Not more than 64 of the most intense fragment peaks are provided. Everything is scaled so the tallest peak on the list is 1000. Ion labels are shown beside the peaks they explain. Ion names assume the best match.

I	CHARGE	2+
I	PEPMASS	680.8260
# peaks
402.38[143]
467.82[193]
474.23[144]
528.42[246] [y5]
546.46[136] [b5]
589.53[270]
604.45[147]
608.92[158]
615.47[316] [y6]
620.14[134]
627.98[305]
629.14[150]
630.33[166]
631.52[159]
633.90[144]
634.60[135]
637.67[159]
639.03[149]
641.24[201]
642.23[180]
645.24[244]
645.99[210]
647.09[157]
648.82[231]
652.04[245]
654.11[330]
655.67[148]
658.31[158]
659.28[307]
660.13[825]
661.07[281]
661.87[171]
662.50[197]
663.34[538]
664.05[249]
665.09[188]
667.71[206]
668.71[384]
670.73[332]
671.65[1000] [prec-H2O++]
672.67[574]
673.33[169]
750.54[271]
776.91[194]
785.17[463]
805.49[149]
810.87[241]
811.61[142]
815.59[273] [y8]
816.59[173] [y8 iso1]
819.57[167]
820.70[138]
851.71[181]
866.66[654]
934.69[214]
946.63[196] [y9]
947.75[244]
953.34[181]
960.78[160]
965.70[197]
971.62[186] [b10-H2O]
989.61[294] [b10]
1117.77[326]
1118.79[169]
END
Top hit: VGEEMEASGVQPK (almost certain, 98%)
Formula: C56H93N15O22S | Backbone bonds with an ion: 5 of 12 | Protein: PROP1-like PPR domain-containing protein (SELMODRAFT_157280, D8S8I5) | Location: 152-164 | Organism: Selaginella moellendorffii | Neutral mass: 1359.637 Da | Order taken from the database: V1-E4, E6-A7, G9-V10, Q11-K13

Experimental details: The origin of the sample is Selaginella moellendorffii. Conditions of this sample: run type: fraction series; material: green tissue; extract: native protein extract, size exclusion chromatography; fraction: SEC fraction 26. The peptides come from proteins digested with trypsin. Tandem mass spectra were obtained on Orbitrap Fusion Lumos. Fragment masses are of low resolution, good to about 0.5 m/z.